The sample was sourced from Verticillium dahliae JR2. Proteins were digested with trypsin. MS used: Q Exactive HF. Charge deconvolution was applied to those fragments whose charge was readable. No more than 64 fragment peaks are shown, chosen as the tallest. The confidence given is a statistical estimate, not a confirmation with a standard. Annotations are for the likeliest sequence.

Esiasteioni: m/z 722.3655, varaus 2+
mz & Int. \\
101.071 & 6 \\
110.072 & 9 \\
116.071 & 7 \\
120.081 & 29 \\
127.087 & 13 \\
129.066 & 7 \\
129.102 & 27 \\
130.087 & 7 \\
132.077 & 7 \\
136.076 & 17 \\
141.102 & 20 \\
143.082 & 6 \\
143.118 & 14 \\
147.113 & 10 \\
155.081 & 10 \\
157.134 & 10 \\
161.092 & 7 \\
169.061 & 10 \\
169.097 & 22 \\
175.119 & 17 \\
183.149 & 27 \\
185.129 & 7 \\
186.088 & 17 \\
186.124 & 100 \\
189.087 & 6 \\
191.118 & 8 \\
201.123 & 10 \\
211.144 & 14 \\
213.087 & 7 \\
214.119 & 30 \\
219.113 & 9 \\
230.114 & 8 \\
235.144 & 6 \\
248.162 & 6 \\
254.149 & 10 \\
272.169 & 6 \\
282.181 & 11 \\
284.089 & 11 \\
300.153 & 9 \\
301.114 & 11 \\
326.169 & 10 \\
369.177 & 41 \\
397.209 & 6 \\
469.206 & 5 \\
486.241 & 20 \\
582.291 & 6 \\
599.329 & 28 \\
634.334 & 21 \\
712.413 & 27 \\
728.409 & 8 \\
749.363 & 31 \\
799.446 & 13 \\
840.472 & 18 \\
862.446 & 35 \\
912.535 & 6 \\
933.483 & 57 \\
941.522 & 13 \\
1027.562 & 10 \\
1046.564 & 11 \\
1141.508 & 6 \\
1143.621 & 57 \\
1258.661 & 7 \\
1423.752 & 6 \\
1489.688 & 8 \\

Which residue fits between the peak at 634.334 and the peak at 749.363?
The separation is 115.029, consistent with aspartate (D) at residue mass 115.027.

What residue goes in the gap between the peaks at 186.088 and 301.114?
Here the gap is 115.026, a match for aspartate (D) with its residue mass of 115.027.

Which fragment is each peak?
y1 +R	175.119
y5	634.334
y6 +D	749.363
y7 +L	862.446
y8 +A	933.483
y9 +I	1046.564
y10 +P	1143.621
y11 +D	1258.661
b2 +GQ	186.088
b3 +D	301.114
b6 +PIA	582.291
b2-NH3	169.061
b3-NH3	284.089
internal PIA	282.181
internal DPI	326.169
internal DPIA	397.209
imm(Q)	101.071

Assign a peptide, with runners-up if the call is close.
- GQDPIALDTMNIR [99%]

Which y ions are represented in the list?
y1, y5, y6, y7, y8, y9, y10 and y11.

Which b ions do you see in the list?
b2, b3 and b6.

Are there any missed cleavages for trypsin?
None present.

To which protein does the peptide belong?
Small nuclear ribonucleoprotein Sm D1 (BJF96_g7530, A0A2J8DEG7), residues 49 to 61.